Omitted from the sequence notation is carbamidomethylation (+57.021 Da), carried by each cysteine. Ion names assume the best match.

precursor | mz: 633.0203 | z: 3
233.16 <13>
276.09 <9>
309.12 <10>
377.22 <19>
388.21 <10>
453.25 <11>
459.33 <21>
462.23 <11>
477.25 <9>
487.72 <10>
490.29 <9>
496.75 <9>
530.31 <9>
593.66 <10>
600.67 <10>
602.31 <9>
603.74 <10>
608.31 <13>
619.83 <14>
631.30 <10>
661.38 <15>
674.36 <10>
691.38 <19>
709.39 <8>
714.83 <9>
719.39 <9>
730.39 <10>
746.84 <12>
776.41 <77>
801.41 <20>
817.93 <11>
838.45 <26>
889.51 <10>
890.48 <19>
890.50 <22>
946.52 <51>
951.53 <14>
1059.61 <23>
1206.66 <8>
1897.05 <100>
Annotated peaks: y4+ = 459.33, y6+ +SD = 661.38, y7+ +D = 776.41, y8+ +I = 889.51, y9+ +G = 946.52, y10+ +I = 1059.61, y10++ = 530.31, y11+ +F = 1206.66, b3+ +TKF = 377.22, b6+ +NSI = 691.38, b7+ +F = 838.45, b8+ +I = 951.53, b6-NH3+ = 674.36, precursor+ = 1897.05, internal FNSI = 462.23
Suggested sequence: TKFNSIFIGIDSDKLAK (0.99)
Calculated mass: 1896.0357 Da; Explained intensity: 59%; Cleavages seen: 8 of 16; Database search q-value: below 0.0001; Source protein: Transcriptional regulator, AraC family (Fjoh_3739, A5FDG2); Residues: 116-132; Residues whose order the peaks leave open: T1-F3, N4-I6, S12-D13, K14-K17

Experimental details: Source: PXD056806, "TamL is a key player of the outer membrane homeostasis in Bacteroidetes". The biological material was derived from Flavobacterium johnsoniae. Recorded for this sample: medium: CYE medium. Protease used: trypsin. Which instrument? timsTOF Pro.